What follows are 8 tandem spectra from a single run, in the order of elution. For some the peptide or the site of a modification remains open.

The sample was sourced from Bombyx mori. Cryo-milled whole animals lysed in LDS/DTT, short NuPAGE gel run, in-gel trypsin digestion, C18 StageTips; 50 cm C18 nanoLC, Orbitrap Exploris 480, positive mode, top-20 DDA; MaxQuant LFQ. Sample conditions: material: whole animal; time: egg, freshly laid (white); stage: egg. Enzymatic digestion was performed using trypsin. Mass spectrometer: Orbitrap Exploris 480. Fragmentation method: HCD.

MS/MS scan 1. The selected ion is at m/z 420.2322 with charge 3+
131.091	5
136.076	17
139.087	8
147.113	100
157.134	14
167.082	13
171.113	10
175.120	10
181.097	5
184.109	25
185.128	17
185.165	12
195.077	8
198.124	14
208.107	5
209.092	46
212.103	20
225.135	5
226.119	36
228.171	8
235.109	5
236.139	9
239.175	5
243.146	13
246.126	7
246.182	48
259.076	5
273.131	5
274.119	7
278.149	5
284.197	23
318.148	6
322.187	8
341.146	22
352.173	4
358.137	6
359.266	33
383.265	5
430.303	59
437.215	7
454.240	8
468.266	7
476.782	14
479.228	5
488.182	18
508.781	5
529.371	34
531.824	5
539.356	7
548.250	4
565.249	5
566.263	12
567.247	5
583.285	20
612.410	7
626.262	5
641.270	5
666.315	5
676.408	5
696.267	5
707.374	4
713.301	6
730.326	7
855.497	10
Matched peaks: {"y1 +K": 147.113, "y2 +V": 246.182, "y3 +L": 359.266, "y4 +A": 430.303, "y5 +V": 529.371, "y6 +M(+15.99)": 676.408, "y9²⁺ +PNE": 508.781, "b2 +NK": 243.146, "b4 +PN": 454.240, "b5 +E": 583.285, "b6 +M(+15.99)": 730.326, "y2-H2O": 228.171, "y6-CH4SO": 612.410, "y8-CH4SO": 855.497, "b2-H2O": 225.135, "b2-NH3": 226.119, "b3-H2O": 322.187, "b4-NH3": 437.215, "b5-NH3": 566.263, "b6-NH3": 713.301, "internal-AL-CO": 157.134, "internal-VA": 171.113, "internal-PN-CO": 184.109, "internal-AL": 185.128, "internal-PN": 212.103, "internal-VAL": 284.197, "internal-M(+15.99)VA": 318.148, "internal-PNE": 341.146, "internal-VALV": 383.265, "internal-PNEM(+15.99)": 488.182}
Assignment: NKPNEM(+15.99)VALVK (99%)
Mass error: -0.3 ppm
Share of listed intensity explained: 68%

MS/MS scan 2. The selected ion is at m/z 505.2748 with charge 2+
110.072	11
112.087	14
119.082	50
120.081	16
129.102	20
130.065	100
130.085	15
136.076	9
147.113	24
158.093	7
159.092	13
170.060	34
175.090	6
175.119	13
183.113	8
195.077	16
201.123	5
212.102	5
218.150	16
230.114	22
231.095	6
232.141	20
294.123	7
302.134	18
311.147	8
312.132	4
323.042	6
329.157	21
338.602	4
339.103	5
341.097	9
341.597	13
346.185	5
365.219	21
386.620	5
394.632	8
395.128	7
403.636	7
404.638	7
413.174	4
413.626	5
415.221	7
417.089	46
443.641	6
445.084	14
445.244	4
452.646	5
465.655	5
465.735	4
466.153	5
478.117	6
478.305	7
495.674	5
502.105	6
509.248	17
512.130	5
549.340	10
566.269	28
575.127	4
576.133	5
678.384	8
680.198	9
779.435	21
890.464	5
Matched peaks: {"y1 +K": 147.113, "y2 +A": 218.150, "y3 +F": 365.219, "y4 +L": 478.305, "y5 +A": 549.340, "y6 +E": 678.384, "y7 +T": 779.435, "b2 +TQ": 230.114, "y1-H2O": 129.102, "y1-NH3": 130.085, "y2-NH3": 201.123, "y8-NH3": 890.464, "y8-H2O²⁺": 445.244, "b2-H2O": 212.102, "internal-TEA": 302.134, "internal-TEAL": 415.221, "Imm-F": 120.081}
Assignment: TQTEALFAK at M+1 (99%)
Share of listed intensity explained: 27%

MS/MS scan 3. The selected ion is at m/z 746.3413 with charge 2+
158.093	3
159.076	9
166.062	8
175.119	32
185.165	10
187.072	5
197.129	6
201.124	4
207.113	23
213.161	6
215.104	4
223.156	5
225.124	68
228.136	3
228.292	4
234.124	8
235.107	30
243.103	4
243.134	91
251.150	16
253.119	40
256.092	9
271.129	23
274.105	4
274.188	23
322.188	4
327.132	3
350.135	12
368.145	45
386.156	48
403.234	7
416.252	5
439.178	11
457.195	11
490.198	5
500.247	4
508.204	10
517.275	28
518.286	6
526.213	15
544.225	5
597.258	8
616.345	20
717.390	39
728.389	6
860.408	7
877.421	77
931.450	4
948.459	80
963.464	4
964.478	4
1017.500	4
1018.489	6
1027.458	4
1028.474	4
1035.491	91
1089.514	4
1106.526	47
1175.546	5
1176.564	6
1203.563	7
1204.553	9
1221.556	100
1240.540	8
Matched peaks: {"y1 +R": 175.119, "y2 +V": 274.188, "y3 +E": 403.234, "y4 +N": 517.275, "y5 +V": 616.345, "y6 +T": 717.390, "y7 +C(+57.02)": 877.421, "y8 +A": 948.459, "y9 +S": 1035.491, "y10 +A": 1106.526, "y11 +D": 1221.556, "b2 +(+42.01)-EV": 271.129, "b3 +D": 386.156, "b4 +A": 457.195, "b5 +S": 544.225, "y1-NH3": 158.093, "y4-NH3": 500.247, "b2-H2O": 253.119, "b3-H2O": 368.145, "b4-H2O": 439.178, "b5-H2O": 526.213, "b6-H2O": 597.258, "a2": 243.134, "internal-AS": 159.076, "internal-DA": 187.072, "internal-TV": 201.124, "internal-VD": 215.104, "internal-DAS-H2O": 256.092, "internal-DAS": 274.105}
Assignment: (+42.01)-EVDASAC(+57.02)TVNEVR (55%); alternatively something else (45%)

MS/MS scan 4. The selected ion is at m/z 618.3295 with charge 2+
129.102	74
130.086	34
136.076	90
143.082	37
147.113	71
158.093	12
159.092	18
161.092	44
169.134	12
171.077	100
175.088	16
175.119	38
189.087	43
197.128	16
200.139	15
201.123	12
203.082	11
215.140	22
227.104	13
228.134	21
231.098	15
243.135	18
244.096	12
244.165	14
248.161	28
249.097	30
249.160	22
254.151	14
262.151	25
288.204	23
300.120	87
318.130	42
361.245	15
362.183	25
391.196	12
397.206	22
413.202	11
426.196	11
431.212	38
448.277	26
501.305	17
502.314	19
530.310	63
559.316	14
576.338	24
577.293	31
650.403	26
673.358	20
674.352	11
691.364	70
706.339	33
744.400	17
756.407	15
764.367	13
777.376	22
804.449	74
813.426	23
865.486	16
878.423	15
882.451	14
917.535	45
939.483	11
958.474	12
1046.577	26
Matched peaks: {"y1 +K": 147.113, "y2 +T": 248.161, "y3 +L": 361.245, "y4 +S": 448.277, "y5 +Q": 576.338, "y6 +D": 691.364, "y7 +L": 804.449, "y8 +L": 917.535, "y9 +E": 1046.577, "b2 +ST": 189.087, "b3 +E": 318.130, "b4 +L": 431.212, "y1-H2O": 129.102, "y1-NH3": 130.086, "y6-H2O": 673.358, "b2-H2O": 171.077, "b3-H2O": 300.120, "b4-H2O": 413.202, "a2": 161.092, "internal-LT-H2O": 197.128, "internal-SL": 201.123, "internal-LT": 215.140, "internal-TE": 231.098, "internal-EL": 243.135}
Assignment: STELLDQSLTK at M+1 (99%)
Share of listed intensity explained: 52%

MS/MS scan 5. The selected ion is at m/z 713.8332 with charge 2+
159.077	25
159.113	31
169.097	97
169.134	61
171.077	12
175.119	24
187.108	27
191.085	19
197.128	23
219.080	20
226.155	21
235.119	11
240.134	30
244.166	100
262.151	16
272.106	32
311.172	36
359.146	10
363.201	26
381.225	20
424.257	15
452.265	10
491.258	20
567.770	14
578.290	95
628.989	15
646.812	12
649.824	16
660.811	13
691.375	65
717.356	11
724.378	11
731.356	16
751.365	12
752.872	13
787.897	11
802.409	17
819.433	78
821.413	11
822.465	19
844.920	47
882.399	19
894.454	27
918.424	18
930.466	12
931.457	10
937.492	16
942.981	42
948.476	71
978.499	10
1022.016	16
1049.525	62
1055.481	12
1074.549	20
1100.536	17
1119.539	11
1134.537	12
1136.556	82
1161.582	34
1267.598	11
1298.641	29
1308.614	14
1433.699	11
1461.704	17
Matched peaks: {"y1 +R": 175.119, "y5": 751.365, "y6 +M": 882.399}
Assignment: VTDEVMHEYFR at M+1 (25%); alternatively something else (75%)

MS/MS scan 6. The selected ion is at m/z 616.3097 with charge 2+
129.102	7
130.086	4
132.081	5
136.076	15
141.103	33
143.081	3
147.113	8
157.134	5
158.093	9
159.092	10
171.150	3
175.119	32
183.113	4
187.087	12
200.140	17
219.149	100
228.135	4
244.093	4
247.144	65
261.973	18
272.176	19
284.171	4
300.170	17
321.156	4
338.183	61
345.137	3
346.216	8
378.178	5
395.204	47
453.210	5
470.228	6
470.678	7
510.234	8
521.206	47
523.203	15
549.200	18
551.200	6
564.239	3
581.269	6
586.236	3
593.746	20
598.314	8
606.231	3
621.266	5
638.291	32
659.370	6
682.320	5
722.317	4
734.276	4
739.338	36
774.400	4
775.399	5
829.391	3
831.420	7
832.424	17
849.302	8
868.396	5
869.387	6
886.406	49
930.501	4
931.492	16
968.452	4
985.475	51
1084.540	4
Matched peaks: {"y1 +R": 175.119, "y2 +Y": 338.183, "y3 +D(+57.02)": 510.234, "y4 +Q": 638.291, "y5 +T": 739.338, "y6 +F": 886.406, "y7 +V": 985.475, "y8 +V": 1084.540, "b2 +FV": 247.144, "b3 +V": 346.216, "y1-NH3": 158.093, "y2-NH3": 321.156, "y4-NH3": 621.266, "y5-NH3": 722.317, "y6-H2O": 868.396, "y6-NH3": 869.387, "y7-NH3": 968.452, "a2": 219.149, "Imm-Y": 136.076}
Assignment: FVVFTQD(+57.02)YR (70%); alternatively something else (30%)

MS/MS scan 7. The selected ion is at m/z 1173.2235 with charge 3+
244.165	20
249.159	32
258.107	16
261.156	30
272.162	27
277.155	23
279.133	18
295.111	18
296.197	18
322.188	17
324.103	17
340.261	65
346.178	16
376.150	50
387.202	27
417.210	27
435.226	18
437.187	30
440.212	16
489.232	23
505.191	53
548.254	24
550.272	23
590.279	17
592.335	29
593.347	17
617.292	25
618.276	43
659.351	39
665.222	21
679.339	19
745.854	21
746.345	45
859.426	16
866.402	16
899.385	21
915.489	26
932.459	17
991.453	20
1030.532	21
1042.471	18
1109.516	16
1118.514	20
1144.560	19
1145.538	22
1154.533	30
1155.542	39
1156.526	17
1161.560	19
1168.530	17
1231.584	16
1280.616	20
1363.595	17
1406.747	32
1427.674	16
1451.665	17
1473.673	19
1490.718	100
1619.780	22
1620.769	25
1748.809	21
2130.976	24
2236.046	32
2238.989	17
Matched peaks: {"y2 +NK": 261.156, "y5 +AFL": 592.335, "y8 +SHV": 915.489, "y9 +D": 1030.532, "y10 +M": 1161.560, "y13 +PTM": 1490.718, "y13²⁺": 745.854, "y14 +E": 1619.780, "y19": 2236.046, "y19²⁺": 1118.514, "b3 +LLL": 340.261, "b10": 1280.616, "y10-NH3": 1144.560, "y13-NH3": 1473.673, "y19-H2O²⁺": 1109.516, "internal-PDY": 376.150, "internal-LYC(+57.02)": 437.187, "internal-LPDY": 489.232, "internal-PDYE": 505.191, "internal-LLYC(+57.02)": 550.272, "internal-PDYLQ": 617.292, "internal-PDYEL": 618.276}
Assignment: LLLYC(+57.02)PDYELPDYLQEPTMMDSHVAFLNK at M+2 (90%)
Share of listed intensity explained: 44%

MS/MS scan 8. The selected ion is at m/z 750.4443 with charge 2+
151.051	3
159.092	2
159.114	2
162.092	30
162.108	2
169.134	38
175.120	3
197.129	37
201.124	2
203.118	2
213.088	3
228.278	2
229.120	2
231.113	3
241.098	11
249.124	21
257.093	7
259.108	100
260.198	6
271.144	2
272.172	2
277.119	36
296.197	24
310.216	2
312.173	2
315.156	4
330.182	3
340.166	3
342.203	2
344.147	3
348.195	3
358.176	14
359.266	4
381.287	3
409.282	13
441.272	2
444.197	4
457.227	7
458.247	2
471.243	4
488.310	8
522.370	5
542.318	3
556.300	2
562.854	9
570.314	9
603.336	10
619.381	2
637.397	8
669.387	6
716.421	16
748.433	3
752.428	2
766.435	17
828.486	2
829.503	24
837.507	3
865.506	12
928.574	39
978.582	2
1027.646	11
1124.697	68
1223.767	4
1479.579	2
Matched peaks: {"y2 +LK": 260.198, "y3 +V": 359.266, "y4 +E": 488.310, "y5 +D": 603.336, "y6 +L": 716.421, "y7 +L": 829.503, "y8 +V": 928.574, "y9 +V": 1027.646, "y10 +P": 1124.697, "y10²⁺": 562.854, "y11 +V": 1223.767, "b2 +(+42.01)-FS": 277.119, "b2-H2O": 259.108, "b3-H2O": 358.176, "a1": 162.092, "a2": 249.124, "a3": 348.195, "internal-VP-CO": 169.134, "internal-VP": 197.129, "internal-LD-CO": 201.124, "internal-LD": 229.120, "internal-VPV": 296.197, "internal-LLD": 342.203, "internal-DEV": 344.147, "internal-PVVL": 409.282, "internal-VLLD": 441.272, "internal-LDEV": 457.227, "internal-LLDE": 471.243, "internal-PVVLL": 522.370, "internal-PVVLLD": 637.397}
Assignment: (+42.01)-FSVPVVLLDEVLK (85%); alternatively something else (15%)
Mass error: +6.2 ppm
Share of listed intensity explained: 81%